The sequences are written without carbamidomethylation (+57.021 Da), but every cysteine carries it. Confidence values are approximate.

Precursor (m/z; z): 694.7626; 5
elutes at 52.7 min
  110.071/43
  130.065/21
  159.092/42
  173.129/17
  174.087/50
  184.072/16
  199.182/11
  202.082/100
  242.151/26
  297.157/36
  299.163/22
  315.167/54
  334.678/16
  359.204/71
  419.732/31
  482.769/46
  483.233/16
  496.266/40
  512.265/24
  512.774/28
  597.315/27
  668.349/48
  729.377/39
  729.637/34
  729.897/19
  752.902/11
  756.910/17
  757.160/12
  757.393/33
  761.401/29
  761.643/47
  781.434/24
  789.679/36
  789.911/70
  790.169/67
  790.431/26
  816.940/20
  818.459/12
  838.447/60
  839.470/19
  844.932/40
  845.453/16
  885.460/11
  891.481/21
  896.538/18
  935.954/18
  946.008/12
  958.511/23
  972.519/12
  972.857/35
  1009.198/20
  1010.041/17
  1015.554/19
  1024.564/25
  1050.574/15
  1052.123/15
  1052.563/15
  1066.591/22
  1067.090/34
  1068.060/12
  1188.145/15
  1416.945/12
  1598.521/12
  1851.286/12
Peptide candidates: {"NSILQGSVHTGFSLLVQGHVEELWGLATHPSR": "90%"}
Mods: none
Calculated mass: 3468.7902 Da
Species: Homo sapiens
Precursor neutral mass: 3468.777 Da
Residues the ladder does not order: N1-S2, L4-H9, T10-L15, V16-Q17, G18-L23, P30-R32
Marked peaks:
  110.071/43 immonium H
  130.065/21 ?
  159.092/42 immonium W
  173.129/17 ?
  174.087/50 a2
  184.072/16 b2-H2O
  199.182/11 ?
  202.082/100 b2
  242.151/26 int(LQ)
  297.157/36 b3-H2O
  299.163/22 y5^2
  315.167/54 b3
  334.678/16 y6^2
  359.204/71 y3
  419.732/31 y8^2
  482.769/46 ?
  483.233/16 ?
  496.266/40 y4
  512.265/24 ?
  512.774/28 y9^2
  597.315/27 y5
  668.349/48 y6
  729.377/39 ?
  729.637/34 ?
  729.897/19 ?
  752.902/11 ?
  756.910/17 ?
  757.160/12 ?
  757.393/33 ?
  761.401/29 ?
  761.643/47 ?
  781.434/24 y7
  789.679/36 ?
  789.911/70 ?
  790.169/67 ?
  790.431/26 ?
  816.940/20 ?
  818.459/12 b16-H2O^2
  838.447/60 y8
  839.470/19 ?
  844.932/40 y15^2
  845.453/16 y23^3
  885.460/11 ?
  891.481/21 b17^2
  896.538/18 ?
  935.954/18 ?
  946.008/12 ?
  958.511/23 y17^2
  972.519/12 ?
  972.857/35 ?
  1009.198/20 ?
  1010.041/17 ?
  1015.554/19 ?
  1024.564/25 ?
  1050.574/15 ?
  1052.123/15 ?
  1052.563/15 y29^3
  1066.591/22 ?
  1067.090/34 ?
  1068.060/12 ?
  1188.145/15 ?
  1416.945/12 ?
  1598.521/12 ?
  1851.286/12 ?

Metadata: Organism: Homo sapiens. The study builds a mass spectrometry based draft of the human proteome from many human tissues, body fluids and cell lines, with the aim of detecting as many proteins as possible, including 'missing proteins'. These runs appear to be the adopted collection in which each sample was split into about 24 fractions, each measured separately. Proteolytic enzyme: trypsin. Fragmentation by HCD.